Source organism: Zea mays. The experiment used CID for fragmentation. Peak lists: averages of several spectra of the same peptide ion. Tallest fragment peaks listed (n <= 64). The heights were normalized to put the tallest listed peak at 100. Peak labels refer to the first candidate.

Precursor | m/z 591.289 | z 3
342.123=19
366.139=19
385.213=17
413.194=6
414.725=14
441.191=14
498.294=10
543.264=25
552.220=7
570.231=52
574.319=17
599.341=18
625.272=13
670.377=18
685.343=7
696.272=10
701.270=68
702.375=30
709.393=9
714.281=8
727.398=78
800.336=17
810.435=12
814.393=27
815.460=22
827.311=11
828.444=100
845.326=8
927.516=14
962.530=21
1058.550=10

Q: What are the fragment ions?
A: internal-PDE at 342.123, y3 at 385.213, y8 2+ at 414.725, internal-PDEV at 441.191, y4 at 498.294, y15 3+ at 543.264, internal-PDEVE at 570.231, y5 at 599.341, y6 at 670.377, b7-H2O at 696.272, internal-PDEVEM at 701.270, y7-H2O at 709.393, b7 at 714.281, y7 at 727.398, y8-H2O at 810.435, y15 2+ at 814.393, b8-H2O at 827.311, y8 at 828.444, b8 at 845.326, y9 at 927.516, y10 at 1058.550

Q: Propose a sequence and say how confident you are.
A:
- GSPDEVEMVTGATIHTK | 99%